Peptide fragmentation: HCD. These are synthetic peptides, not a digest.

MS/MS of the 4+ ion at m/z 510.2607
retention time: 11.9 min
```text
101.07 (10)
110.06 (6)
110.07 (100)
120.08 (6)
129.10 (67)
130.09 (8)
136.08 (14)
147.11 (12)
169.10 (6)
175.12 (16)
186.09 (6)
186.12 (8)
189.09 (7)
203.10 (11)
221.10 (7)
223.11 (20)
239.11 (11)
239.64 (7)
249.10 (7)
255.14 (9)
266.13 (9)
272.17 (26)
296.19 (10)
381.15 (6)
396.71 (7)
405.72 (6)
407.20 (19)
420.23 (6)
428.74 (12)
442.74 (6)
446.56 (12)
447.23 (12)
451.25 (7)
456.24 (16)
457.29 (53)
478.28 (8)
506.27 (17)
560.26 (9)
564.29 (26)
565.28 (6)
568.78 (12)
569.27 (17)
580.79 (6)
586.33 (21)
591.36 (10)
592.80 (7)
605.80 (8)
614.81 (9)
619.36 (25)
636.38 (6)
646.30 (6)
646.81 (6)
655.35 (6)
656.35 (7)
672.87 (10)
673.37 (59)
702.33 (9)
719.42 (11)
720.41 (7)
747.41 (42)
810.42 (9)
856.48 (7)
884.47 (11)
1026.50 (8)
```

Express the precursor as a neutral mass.
Result 2037.014 Da; calc: (m/z − 1.00728) × 4.

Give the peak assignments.
- 175.12: y1 +R
- 272.17: y2 +P
- 457.29: y4 +GK
- 586.33: y5 +E
- 673.37: y6 +S
- 810.42: y7 +H
- 405.72: y7^2+
- 456.24: y8^2+ +T
- 1026.50: y9 +D
- 646.30: y11^2+ +HQ
- 407.20: b3 +SYR
- 506.27: b4 +V
- 619.36: b5 +I
- 747.41: b6 +Q
- 884.47: b7 +H
- 442.74: b7^2+
- 564.29: b9^2+ +QD
- 614.81: b10^2+ +T
- 255.14: y2-NH3
- 655.35: y6-H2O
- 656.35: y6-NH3
- 396.71: y7-H2O^2+
- 447.23: y8-H2O^2+
- 568.78: y10-H2O^2+
- 569.27: y10-NH3^2+
- 605.80: b10-H2O^2+
- 223.11: a2
- 478.28: a4
- 591.36: a5
- 719.42: a6
- 856.48: a7
- 186.12: int GK
- 221.10: int TH-H2O
- 239.11: int TH
- 266.13: int QH
- 381.15: int HQD
- 101.07: immonium Q
- 110.07: immonium H
- 136.08: immonium Y
- 646.81: y11^2+ 13C

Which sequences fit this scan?
- SYRVIQHQDTHSEGKPR (0.99)